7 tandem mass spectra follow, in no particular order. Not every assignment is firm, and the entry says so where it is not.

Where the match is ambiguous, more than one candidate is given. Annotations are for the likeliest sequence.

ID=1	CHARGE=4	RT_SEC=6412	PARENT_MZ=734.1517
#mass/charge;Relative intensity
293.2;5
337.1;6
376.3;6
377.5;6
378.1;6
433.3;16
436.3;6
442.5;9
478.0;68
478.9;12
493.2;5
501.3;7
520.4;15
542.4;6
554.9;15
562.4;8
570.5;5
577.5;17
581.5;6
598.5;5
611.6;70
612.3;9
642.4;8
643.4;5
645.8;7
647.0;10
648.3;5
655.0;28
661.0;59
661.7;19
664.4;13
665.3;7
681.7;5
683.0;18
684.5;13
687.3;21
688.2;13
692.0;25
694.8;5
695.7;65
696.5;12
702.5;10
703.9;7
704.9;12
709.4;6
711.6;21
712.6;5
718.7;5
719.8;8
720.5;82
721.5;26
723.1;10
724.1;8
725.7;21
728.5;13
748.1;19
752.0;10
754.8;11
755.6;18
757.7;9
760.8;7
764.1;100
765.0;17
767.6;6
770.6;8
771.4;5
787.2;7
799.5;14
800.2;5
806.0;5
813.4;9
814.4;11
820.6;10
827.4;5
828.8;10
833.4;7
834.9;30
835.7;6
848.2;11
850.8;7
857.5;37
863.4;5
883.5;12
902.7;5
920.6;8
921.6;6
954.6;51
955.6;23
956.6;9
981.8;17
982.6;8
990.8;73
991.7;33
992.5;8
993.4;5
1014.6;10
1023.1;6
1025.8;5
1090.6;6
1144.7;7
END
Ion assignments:
| m/z | ion |
|---|---|
| 376.3 | y1 +K(+229.16) |
| 433.3 | y2 +G |
| 520.4 | y3 +S |
| 577.5 | y4 +G |
| 664.4 | y5 +S |
| 692.0 | y11^2 |
| 720.5 | y12^2 +G |
| 764.1 | y13^2 +S |
| 813.4 | y14^2 +V |
| 990.8 | y18^2 |
| 661.0 | y18^3 |
| 642.4 | b5 |
| 755.6 | b6 +L |
| 883.5 | b7 +Q |
| 954.6 | b8 +A |
| 478.0 | b8^2 |
| 611.6 | b11^2 +PGL |
| 704.9 | b13^2 +SV |
| 748.1 | b14^2 +S |
| 1014.6 | b19^2 |
| 695.7 | b13-H2O^2 |
| 665.3 | y5+i |
| 955.6 | b8+i |
Ranked matches:
* (+229.16)-GGQIGLQAPGLSVSGPQGH(+57.02)LESGSGK(+229.16) (confidence 60%)
* (+229.16)-GGQIGLQAPGLSVSGPQGHLE(+57.02)SGSGK(+229.16) (confidence 5%)

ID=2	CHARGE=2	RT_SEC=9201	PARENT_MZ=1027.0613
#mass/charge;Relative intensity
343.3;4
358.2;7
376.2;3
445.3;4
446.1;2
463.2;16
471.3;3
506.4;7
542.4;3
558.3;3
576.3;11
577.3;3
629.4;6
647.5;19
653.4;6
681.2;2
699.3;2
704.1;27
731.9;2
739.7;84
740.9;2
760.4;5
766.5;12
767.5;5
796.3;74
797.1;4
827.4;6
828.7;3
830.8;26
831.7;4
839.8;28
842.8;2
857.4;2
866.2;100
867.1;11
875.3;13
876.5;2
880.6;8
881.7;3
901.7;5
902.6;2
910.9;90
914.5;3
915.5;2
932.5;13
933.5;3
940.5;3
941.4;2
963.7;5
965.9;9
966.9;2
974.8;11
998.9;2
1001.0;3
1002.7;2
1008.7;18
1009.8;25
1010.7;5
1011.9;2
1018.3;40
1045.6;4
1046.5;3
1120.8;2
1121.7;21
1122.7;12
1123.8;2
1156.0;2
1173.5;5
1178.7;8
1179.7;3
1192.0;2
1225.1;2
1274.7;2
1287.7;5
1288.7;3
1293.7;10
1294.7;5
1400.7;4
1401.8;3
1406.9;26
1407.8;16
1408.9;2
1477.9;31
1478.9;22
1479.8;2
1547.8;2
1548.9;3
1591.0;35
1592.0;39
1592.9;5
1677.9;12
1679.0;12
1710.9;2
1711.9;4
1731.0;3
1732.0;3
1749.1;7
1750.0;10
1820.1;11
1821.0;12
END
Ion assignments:
| m/z | ion |
|---|---|
| 376.2 | y4 |
| 463.2 | y5 +S |
| 576.3 | y6 +L |
| 647.5 | y7 +A |
| 760.4 | y8 +L |
| 932.5 | y10 +GD |
| 1045.6 | y11 +L |
| 1287.7 | y13 +NQ |
| 1547.8 | y15 +FL |
| 343.3 | b1 +(+229.16)-I |
| 506.4 | b2 +Y |
| 653.4 | b3 +F |
| 766.5 | b4 +L |
| 880.6 | b5 +N |
| 1008.7 | b6 +Q |
| 1121.7 | b7 +L |
| 1178.7 | b8 +G |
| 1293.7 | b9 +D |
| 1406.9 | b10 +L |
| 1477.9 | b11 +A |
| 1591.0 | b12 +L |
| 1677.9 | b13 +S |
| 1749.1 | b14 +A |
| 1820.1 | b15 +A |
| 358.2 | y4-H2O |
| 445.3 | y5-H2O |
| 558.3 | y6-H2O |
| 629.4 | y7-H2O |
| 914.5 | y10-H2O |
| 1731.0 | b14-H2O |
| 1018.3 | prec-H2O^2 |
| 446.1 | y5-H2O+i |
| 577.3 | y6+i |
| 767.5 | b4+i |
| 881.7 | b5+i |
| 933.5 | y10+i |
| 1046.5 | y11+i |
| 1122.7 | b7+i |
| 1179.7 | b8+i |
| 1288.7 | y13+i |
| 1294.7 | b9+i |
| 1407.8 | b10+i |
| 1478.9 | b11+i |
| 1592.0 | b12+i |
| 1679.0 | b13+i |
| 1821.0 | b15+i |
Ranked matches:
* (+229.16)-IYFLNQLGDLALSAAQS (confidence 99%)
Specificity: one end was not made by the enzyme | Residues whose order the peaks leave open: Q16-S17

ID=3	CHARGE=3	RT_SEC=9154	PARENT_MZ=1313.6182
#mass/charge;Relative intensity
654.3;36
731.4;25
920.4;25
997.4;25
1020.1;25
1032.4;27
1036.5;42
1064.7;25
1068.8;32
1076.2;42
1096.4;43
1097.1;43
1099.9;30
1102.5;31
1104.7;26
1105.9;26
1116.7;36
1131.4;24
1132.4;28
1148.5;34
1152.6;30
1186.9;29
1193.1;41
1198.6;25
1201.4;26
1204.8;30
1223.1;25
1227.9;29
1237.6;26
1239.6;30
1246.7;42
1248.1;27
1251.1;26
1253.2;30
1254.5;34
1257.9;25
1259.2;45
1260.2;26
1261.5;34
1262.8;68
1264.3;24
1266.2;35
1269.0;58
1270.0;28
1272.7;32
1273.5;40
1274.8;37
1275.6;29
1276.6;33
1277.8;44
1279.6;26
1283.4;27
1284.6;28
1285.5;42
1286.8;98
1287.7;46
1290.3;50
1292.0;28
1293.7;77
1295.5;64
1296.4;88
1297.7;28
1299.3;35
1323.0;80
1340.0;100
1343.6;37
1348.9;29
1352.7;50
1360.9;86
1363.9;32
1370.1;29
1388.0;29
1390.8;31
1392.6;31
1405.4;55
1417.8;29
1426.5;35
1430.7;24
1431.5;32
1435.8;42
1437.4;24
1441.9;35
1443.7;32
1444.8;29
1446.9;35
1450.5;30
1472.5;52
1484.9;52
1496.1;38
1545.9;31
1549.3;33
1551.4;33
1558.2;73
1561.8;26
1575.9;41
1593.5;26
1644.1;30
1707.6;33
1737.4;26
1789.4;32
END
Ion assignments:
| m/z | ion |
|---|---|
| 654.3 | y6 |
| 1237.6 | y12 |
| 1352.7 | y13 +N(+0.98) |
| 1036.5 | y20^2 |
| 1116.7 | y21^2 +C(+57.02) |
| 1246.7 | y23^2 +FL |
| 1290.3 | y24^2 +S |
| 1340.0 | y25^2 +V |
| 1148.5 | b9 |
| 1261.5 | b10 +I |
| 1558.2 | b27^2 |
| 1707.6 | b31^2 |
Ranked matches:
* (+229.16)-IGESEDC(+57.02)AGIVSFLC(+57.02)SPDASYVN(+0.98)GENIAVAGYSTR (confidence 55%)

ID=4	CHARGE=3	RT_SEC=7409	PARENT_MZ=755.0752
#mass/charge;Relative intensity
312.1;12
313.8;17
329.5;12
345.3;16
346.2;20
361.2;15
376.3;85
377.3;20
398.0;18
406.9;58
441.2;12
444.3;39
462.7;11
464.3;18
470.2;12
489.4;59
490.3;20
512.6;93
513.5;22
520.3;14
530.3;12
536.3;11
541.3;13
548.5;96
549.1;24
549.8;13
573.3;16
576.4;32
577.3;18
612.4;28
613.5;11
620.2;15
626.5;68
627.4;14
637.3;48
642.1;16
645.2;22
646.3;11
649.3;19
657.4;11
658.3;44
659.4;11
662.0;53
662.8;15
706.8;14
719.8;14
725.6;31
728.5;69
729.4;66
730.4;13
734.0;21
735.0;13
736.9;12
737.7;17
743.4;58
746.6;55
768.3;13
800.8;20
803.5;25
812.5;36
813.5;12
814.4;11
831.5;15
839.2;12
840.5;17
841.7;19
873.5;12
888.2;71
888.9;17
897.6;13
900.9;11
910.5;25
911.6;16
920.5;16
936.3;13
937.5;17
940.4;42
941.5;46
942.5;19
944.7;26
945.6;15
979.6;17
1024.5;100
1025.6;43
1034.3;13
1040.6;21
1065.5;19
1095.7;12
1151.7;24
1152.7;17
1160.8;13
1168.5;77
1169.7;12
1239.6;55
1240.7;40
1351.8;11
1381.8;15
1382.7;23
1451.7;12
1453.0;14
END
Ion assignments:
| m/z | ion |
|---|---|
| 376.3 | y1 +K(+229.16) |
| 489.4 | y2 +L |
| 626.5 | y3 +H |
| 313.8 | y3^2 |
| 812.5 | y4 +W |
| 406.9 | y4^2 |
| 464.3 | y5^2 +D |
| 1024.5 | y6 +P |
| 1095.7 | y7 +A |
| 548.5 | y7^2 |
| 612.4 | y8^2 +Q |
| 662.0 | y9^2 +V |
| 512.6 | y11^3 +PD |
| 803.5 | y12^2 +A |
| 444.3 | b2 +(+229.16)-VD |
| 658.3 | b4 +VN(+0.98) |
| 941.5 | b7 +APD |
| 1040.6 | b8 +V |
| 1168.5 | b9 +Q |
| 1239.6 | b10 +A |
| 620.2 | b10^2 |
| 1451.7 | b12 +PD |
| 888.2 | b14^2 +WH |
| 944.7 | b15^2 +L |
| 910.5 | y14^2 or y5-NH3 |
| 377.3 | y1+i |
| 490.3 | y2+i |
| 627.4 | y3+i |
| 659.4 | b4+i |
| 813.5 | y4+i |
| 942.5 | b7+i |
| 1025.6 | y6+i |
| 1169.7 | b9+i |
| 1240.7 | b10+i |
Ranked matches:
* (+229.16)-VDVN(+0.98)APDVQAPDWHLK(+229.16) (confidence 90%)
Residues whose order the peaks leave open: V1-D2, V3-N4, P6-D7

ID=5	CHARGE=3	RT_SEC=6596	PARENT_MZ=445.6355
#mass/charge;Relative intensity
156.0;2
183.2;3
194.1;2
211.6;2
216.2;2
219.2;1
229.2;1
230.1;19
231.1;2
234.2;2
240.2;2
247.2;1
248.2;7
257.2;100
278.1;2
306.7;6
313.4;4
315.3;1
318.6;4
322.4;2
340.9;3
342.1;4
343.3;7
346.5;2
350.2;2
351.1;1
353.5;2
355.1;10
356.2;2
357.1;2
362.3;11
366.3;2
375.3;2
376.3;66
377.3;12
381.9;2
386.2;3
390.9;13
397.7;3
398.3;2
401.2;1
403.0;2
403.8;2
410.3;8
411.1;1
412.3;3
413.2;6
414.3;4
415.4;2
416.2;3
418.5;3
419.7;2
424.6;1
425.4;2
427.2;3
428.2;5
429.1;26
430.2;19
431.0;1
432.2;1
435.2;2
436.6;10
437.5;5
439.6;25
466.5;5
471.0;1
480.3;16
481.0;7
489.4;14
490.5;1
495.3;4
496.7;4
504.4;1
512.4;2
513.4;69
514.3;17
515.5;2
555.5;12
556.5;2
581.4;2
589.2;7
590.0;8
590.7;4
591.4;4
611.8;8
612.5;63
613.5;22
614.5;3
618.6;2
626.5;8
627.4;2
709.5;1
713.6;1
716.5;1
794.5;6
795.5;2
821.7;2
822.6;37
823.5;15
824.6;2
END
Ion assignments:
| m/z | ion |
|---|---|
| 376.3 | y1 +K(+229.16) |
| 513.4 | y2 +H |
| 257.2 | y2^2 |
| 626.5 | y3 +I |
| 362.3 | y4^2 +P |
| 390.9 | y5^2 +G |
| 343.3 | b1 +(+229.16)-L |
| 555.5 | b3 +VL |
| 612.5 | b4 +G |
| 355.1 | b5^2 +P |
| 822.6 | b6 +I |
| 480.3 | b7^2 +H |
| 495.3 | y2-H2O |
| 377.3 | y1+i |
| 514.3 | y2+i |
| 556.5 | b3+i |
| 613.5 | b4+i |
| 627.4 | y3+i |
| 823.5 | b6+i |
Ranked matches:
* (+229.16)-LVLGPIHK(+229.16) (confidence 99%)
Specificity: one end was not made by the enzyme | Residues whose order the peaks leave open: V2-L3

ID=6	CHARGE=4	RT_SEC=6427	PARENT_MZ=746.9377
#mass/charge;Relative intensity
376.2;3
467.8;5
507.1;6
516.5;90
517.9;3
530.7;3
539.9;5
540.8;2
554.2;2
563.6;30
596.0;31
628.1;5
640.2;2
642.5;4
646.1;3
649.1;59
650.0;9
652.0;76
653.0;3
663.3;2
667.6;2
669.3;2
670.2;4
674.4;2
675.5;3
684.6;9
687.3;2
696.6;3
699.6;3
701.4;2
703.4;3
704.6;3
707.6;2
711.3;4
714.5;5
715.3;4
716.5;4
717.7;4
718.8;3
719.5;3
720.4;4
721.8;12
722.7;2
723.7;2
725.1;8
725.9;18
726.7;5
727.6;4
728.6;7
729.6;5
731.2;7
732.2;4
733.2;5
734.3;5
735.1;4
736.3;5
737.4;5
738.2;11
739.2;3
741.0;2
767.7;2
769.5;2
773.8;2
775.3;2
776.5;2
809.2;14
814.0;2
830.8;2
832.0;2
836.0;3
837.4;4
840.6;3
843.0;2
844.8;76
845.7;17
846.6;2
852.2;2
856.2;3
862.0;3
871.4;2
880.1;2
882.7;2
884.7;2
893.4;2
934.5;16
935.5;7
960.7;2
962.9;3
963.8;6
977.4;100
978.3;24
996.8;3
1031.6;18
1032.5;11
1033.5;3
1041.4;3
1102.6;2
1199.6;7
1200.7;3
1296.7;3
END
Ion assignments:
| m/z | ion |
|---|---|
| 663.3 | y5 |
| 837.4 | y7 +SS |
| 934.5 | y8 +P |
| 1031.6 | y9 +P |
| 516.5 | y9^2 |
| 1102.6 | y10 +A |
| 1199.6 | y11 +P |
| 1296.7 | y12 +P |
| 649.1 | y12^2 |
| 684.6 | y13^2 +A |
| 844.8 | b12^2 |
| 563.6 | b12^3 |
| 596.0 | b13^3 +P |
| 977.4 | b15^2 +PA |
| 652.0 | b15^3 |
| 725.1 | y14-H2O^2 |
| 809.2 | b11^2 or y16-H2O^2 |
| 935.5 | y8+i |
| 1032.5 | y9+i |
| 1200.7 | y11+i |
Ranked matches:
* (+229.16)-RIPVLSPK(+229.16)PAVAPPAPPSSSQLC(+57.02)R at M+1 (confidence 99%)
Residues whose order the peaks leave open: R1-V11, S20-R24

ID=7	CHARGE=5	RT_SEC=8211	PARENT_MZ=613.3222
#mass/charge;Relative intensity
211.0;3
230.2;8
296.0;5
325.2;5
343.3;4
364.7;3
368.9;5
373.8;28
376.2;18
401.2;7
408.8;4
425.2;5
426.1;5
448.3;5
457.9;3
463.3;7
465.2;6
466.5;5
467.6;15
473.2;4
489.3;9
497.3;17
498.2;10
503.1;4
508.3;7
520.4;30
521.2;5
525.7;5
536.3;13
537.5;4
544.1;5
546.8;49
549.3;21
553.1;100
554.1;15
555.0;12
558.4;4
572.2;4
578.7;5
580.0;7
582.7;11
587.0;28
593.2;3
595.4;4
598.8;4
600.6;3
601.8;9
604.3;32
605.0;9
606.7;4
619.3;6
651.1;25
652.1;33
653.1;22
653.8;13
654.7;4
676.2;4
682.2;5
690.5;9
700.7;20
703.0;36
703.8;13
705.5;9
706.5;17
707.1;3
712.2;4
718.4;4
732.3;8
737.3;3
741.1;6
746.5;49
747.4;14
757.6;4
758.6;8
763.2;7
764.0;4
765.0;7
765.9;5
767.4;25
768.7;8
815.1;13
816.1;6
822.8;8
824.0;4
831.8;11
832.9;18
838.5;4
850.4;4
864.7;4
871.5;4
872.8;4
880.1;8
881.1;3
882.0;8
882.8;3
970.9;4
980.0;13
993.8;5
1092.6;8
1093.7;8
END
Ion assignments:
| m/z | ion |
|---|---|
| 587.0 | y9^2 |
| 652.1 | y10^2 +M |
| 703.0 | y11^2 +T |
| 767.4 | y12^2 +E |
| 831.8 | y13^2 +E |
| 343.3 | b1 +(+229.16)-L |
| 553.1 | b5^2 |
| 651.1 | b7^2 +PV |
| 700.7 | b8^2 +V |
| 880.1 | b11^2 +EET |
Ranked matches:
* (+229.16)-LLC(+57.02)MK(+229.16)PVVEETMQDIHFHYGR at M+1 (confidence 90%)
Residues whose order the peaks leave open: L2-K5, P6-V7, Q13-R21

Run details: Derived from Homo sapiens. The study used BioID2 proximity labeling in intact cells to find proteins that selectively interact with the GTP-bound (active) form of Gαi1. Biotinylated proteins from cells expressing BioID2-tagged Gαi1 constructs, including a constitutively active mutant, were compared by TMT 10-plex quantitative proteomics. All conditions are multiplexed in one pooled, fractionated sample. Digestion of the proteins employed trypsin. Peptides were fragmented with CID and the spectra were recorded on Orbitrap Fusion. Expect fragment mass errors of up to 0.5 m/z.